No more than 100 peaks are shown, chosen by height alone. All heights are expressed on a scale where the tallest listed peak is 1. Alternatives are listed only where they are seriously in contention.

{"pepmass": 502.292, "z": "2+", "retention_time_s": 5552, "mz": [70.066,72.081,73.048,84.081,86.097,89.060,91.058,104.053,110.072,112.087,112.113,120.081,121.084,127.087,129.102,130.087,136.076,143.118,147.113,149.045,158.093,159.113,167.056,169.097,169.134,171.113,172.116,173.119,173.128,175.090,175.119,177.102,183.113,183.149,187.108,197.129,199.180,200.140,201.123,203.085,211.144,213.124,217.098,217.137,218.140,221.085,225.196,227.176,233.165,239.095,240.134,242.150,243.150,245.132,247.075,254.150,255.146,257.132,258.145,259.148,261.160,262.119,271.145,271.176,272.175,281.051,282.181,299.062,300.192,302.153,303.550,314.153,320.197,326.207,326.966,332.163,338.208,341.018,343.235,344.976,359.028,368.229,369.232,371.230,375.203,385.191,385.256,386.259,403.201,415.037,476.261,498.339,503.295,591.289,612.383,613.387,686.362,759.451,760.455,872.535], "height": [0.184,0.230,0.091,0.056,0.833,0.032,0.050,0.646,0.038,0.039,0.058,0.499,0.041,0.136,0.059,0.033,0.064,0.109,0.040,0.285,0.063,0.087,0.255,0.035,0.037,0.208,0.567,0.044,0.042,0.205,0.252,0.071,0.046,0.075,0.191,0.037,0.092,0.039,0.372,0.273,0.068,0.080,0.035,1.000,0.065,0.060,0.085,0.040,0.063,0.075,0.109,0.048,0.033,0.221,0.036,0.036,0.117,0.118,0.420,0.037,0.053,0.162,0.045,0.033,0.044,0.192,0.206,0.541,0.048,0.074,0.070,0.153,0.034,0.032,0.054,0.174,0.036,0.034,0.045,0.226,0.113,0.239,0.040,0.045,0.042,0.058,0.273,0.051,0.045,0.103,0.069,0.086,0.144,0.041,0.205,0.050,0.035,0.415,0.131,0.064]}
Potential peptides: {"MIFNIPIR": 0.99}
Monoisotopic mass: 1002.5685 Da | Observed mass: 1002.569 Da
Peaks accounted for: 175.119 is y1, 385.256 is y3, 498.339 is y4, 612.383 is y5, 759.451 is y6, 872.535 is y7, 245.132 is b2, 158.093 is y1-NH3, 271.176 is y2-NH3, 368.229 is y3-NH3, 217.137 is a2, 375.203 is internal-IFN, 70.066 is immonium P, 86.097 is immonium L/I, 104.053 is immonium M, 112.087 is immonium R-NH3, 120.081 is immonium F, 121.084 is immonium F isotope, 218.140 is a2 isotope, 369.232 is y3-NH3 isotope, 386.259 is y3 isotope, 613.387 is y5 isotope, 760.455 is y6 isotope

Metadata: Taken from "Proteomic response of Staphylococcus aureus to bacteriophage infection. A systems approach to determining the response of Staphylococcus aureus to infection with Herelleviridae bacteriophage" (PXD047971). Sample: Staphylococcus aureus. Sample details: strain: SA191REV (sequence type 239); material: cells; medium: LB. Protease used: trypsin. Instrument = Q Exactive HF.